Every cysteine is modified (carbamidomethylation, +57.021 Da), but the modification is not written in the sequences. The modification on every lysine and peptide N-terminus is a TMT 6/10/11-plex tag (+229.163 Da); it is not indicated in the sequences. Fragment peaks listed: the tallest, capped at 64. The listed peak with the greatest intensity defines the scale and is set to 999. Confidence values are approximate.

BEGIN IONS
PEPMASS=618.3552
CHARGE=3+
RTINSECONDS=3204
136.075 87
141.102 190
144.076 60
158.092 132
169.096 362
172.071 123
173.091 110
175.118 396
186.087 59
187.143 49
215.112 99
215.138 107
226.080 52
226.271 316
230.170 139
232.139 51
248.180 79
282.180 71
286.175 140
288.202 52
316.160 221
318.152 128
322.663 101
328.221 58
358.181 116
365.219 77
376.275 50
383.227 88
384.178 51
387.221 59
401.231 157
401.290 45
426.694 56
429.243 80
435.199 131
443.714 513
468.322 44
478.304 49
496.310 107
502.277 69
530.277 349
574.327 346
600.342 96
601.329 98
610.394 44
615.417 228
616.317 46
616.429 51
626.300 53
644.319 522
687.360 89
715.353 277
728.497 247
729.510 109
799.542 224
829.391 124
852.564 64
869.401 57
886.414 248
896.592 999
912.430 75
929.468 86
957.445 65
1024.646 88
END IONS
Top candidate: GNENANGAPAITLLIR
Probability correct: 0.99
Other possibilities: none close
PTMs: only the fixed ones
Chemical formula: C77[13C]4H138N23[15N]O25
Matched intensity: 63%
Cleavages seen: 13 of 15
Protein match: FACT complex subunit SPT16 (SUPT16H, Q9Y5B9)
Residues: 93-108
Organism: Homo sapiens
Interpreted peaks:
896.592,y8
644.319,b4
175.118,y1
169.096,int AP
530.277,b3
715.353,b5
886.414,b7
728.497,y6
615.417,y5
799.542,y7
141.102,int AP-CO
401.231,b2
286.175,int AIT
230.170,tag ion
158.092,y1-NH3
829.391,b6
172.071,int NG
215.138,int IT
496.310,int PAITL
687.360,a5
1024.646,y10
383.227,b2-H2O
282.180,int PAI
502.277,a3
957.445,b8
144.076,int NG-CO
186.087,int NA
328.221,int ITL
869.401,b7-NH3
626.300,b4-H2O
288.202,y2
187.143,int IT-CO
401.290,y3

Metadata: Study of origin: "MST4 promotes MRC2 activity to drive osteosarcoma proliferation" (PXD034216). The sample was sourced from Homo sapiens. Sample conditions: strain: SaOS-2; material: osteosarcoma cells; tmt mix: MST4 overexpression and empty vector control, three replicates each. The peptides result from digestion with trypsin. Tandem mass spectra were obtained on Orbitrap Fusion by means of HCD fragmentation.